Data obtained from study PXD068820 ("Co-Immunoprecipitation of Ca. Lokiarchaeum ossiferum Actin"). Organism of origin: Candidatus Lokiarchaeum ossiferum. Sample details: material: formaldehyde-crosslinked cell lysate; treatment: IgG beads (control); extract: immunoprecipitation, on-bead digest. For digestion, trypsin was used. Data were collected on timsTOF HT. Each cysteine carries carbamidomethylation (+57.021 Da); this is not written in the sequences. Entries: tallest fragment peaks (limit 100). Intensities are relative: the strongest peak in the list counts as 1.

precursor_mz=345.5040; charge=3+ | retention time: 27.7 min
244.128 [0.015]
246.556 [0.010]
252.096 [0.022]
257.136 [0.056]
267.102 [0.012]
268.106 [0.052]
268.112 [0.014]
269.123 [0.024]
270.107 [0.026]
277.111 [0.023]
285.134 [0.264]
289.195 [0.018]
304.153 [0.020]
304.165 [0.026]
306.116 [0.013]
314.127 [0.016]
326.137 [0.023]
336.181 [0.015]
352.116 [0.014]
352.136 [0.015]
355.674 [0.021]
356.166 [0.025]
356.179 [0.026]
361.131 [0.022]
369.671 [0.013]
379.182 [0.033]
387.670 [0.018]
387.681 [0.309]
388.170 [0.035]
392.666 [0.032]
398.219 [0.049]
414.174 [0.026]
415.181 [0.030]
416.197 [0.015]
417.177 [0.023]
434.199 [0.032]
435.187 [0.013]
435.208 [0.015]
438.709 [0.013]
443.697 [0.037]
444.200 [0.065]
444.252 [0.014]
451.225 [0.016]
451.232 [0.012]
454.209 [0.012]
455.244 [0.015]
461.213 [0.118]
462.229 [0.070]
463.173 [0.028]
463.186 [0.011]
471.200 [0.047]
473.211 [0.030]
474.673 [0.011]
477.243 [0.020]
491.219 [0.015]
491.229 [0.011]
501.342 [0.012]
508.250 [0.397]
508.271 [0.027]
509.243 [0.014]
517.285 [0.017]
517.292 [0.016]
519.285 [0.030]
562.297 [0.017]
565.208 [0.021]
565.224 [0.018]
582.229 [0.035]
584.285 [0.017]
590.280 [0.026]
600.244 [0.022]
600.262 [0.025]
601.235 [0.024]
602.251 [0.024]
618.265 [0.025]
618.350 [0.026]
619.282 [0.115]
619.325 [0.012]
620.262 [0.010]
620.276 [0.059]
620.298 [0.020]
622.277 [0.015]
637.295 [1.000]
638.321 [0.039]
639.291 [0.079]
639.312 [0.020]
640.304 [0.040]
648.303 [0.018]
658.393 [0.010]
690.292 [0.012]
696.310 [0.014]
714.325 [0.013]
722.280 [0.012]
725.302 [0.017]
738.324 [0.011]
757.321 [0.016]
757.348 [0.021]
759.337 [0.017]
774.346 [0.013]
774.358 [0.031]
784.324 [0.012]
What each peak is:
304.165: y2 +ER
451.232: y3 +F
508.250: y4 +G
637.295: y5 +E
774.358: y6 +H
387.681: y6^2
461.213: y7^2 +F
398.219: b3 +LFH
584.285: b5 +EG
491.229: y4-NH3
619.282: y5-H2O
620.262: y5-NH3
757.321: y6-NH3
285.134: FH internal
463.186: EGFE internal
471.200: FHEG internal
Call: LFHEGFER
How sure: 0.99
Chemical formula: C48H67N13O13
Monoisotopic mass: 1033.4981 Da
Precursor mass error: -7.7 ppm
Explained intensity: 56%
Protein match: Carboxypeptidase regulatory-like domain-containing protein (NEF87_001536, A0ABY6HP01)
Protein positions: 194-201
Neutral mass: 1033.490 Da